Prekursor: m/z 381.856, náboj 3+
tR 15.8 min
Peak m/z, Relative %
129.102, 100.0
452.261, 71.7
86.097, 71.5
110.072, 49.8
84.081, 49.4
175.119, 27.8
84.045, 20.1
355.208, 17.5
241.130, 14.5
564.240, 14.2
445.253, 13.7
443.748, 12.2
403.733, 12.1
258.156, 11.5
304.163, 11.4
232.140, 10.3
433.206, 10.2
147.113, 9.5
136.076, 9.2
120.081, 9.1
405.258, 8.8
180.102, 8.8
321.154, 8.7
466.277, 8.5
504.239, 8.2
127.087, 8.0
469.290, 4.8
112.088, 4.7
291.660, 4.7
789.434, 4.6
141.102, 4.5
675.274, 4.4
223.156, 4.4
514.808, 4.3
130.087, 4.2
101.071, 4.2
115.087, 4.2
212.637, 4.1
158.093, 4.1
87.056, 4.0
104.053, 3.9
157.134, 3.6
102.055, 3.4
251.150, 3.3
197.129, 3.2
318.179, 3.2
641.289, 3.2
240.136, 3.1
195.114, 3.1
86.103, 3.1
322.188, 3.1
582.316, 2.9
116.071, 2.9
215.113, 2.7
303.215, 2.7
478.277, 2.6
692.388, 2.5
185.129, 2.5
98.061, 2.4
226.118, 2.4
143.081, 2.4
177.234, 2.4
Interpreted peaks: 175.119 (y1); 304.163 (y2); 433.206 (y3); 564.240 (y4); 258.156 (b2); 355.208 (b3); 452.261 (b4); 158.093 (y1-NH3); 675.274 (y5-NH3); 241.130 (b2-NH3); 84.045 (E-H2O immonium); 101.071 (Q immonium); 102.055 (E immonium); 104.053 (M immonium); 112.088 (R-NH3 immonium)
Candidates, best first:
  TRPPQMEER (99%)
PTMs: none | Calculated monoisotopic mass: 1142.5502 Da | Backbone bonds with an ion: 7 of 8 | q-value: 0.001 | Protein: U5 small nuclear ribonucleoprotein 200 kDa helicase (DPMN_166285, A0A9D4EYC9) | Neutral mass: 1142.546 Da | Stretches of unproven order: T1-R2

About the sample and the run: The sample originates from Dreissena polymorpha. Proteogenomic study of zebra mussel hemolymph combining RNA-seq-derived protein databases with shotgun proteomics to discover immune proteins in hemocytes and plasma. Four hemolymph-derived protein samples were analysed. The sample was digested using trypsin. What were the spectra measured on? Q Exactive.